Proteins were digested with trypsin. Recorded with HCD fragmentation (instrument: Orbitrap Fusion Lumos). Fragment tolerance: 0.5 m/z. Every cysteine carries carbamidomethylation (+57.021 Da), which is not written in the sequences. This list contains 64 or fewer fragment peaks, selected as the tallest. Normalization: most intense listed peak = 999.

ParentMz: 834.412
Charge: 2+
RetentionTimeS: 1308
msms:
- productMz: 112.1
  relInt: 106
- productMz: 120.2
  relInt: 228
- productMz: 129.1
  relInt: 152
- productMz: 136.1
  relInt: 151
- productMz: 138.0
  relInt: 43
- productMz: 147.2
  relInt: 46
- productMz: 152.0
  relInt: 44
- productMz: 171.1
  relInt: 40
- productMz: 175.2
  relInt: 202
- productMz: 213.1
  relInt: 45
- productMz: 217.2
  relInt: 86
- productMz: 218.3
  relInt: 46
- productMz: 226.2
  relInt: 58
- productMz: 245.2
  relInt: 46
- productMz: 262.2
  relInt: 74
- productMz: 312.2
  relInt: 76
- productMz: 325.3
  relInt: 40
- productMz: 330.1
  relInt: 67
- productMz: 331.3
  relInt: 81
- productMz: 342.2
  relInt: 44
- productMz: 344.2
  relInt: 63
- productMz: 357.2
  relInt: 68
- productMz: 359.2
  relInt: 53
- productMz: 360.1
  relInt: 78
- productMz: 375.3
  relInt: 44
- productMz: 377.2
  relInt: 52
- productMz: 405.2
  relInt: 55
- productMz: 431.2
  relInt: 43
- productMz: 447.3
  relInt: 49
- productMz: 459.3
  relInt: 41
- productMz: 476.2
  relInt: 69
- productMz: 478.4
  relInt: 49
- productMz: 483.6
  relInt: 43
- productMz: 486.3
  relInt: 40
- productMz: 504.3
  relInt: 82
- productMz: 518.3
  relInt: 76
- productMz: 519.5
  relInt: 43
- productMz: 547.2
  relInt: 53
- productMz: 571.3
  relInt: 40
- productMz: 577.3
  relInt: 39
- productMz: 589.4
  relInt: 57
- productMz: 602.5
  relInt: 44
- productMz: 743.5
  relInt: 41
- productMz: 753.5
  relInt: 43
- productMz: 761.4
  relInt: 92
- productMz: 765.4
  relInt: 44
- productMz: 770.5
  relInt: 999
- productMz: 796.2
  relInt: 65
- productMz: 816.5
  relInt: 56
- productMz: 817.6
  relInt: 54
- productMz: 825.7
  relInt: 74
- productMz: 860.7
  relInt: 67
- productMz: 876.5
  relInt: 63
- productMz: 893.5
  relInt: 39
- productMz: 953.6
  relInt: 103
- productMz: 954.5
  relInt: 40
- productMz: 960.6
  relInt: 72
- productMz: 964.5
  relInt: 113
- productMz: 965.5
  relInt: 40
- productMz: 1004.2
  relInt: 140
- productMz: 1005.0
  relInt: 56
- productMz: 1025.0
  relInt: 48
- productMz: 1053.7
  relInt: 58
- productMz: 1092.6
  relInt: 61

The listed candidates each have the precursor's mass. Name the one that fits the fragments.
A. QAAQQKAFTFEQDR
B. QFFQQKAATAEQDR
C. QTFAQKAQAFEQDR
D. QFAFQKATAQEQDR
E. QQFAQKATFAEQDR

C (QTFAQKAQAFEQDR). Matches among the b and y ions: 4 for A, 4 for B, 9 for C, 4 for D and 4 for E.

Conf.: 99%
Fragment ions: 120.2 -> Imm-F; 175.2 -> y1; 213.1 -> b2-NH3; 359.2 -> b3-H2O; 360.1 -> b3-NH3; 377.2 -> b3; 431.2 -> b4-NH3; 547.2 -> y4; 761.4 -> y13-H2O^2; 765.4 -> y6; 770.5 -> y13^2; 893.5 -> y7; 964.5 -> y8; 965.5 -> y8+i; 1092.6 -> y9